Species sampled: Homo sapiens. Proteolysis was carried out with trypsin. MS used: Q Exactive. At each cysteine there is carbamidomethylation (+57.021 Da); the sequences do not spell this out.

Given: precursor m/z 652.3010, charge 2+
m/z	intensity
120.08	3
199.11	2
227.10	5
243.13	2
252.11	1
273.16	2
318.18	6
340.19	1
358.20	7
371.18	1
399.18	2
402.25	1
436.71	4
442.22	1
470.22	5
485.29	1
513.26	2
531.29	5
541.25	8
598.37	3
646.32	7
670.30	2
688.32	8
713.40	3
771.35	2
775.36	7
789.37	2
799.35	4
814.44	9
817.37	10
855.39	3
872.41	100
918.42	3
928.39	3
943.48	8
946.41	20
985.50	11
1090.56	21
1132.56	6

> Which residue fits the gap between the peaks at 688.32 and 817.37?
The step is 129.05; glutamate (E) has residue mass 129.04 and matches it.

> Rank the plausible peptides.
GGHFAAFEEPEL (near certain)

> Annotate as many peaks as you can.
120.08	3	imm. F
199.11	2	unassigned
227.10	5	unassigned
243.13	2	y2-H2O+
252.11	1	b3+
273.16	2	unassigned
318.18	6	unassigned
340.19	1	y3-H2O+
358.20	7	y3+
371.18	1	a4+
399.18	2	b4+
402.25	1	unassigned
436.71	4	unassigned
442.22	1	a5+
470.22	5	b5+
485.29	1	unassigned
513.26	2	a6+
531.29	5	unassigned
541.25	8	b6+
598.37	3	unassigned
646.32	7	unassigned
670.30	2	unassigned
688.32	8	b7+
713.40	3	unassigned
771.35	2	unassigned
775.36	7	unassigned
789.37	2	a8+
799.35	4	b8-H2O+
814.44	9	unassigned
817.37	10	b8+
855.39	3	unassigned
872.41	100	unassigned
918.42	3	a9+
928.39	3	b9-H2O+
943.48	8	unassigned
946.41	20	b9+
985.50	11	unassigned
1090.56	21	unassigned
1132.56	6	unassigned

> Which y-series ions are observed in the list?
y3.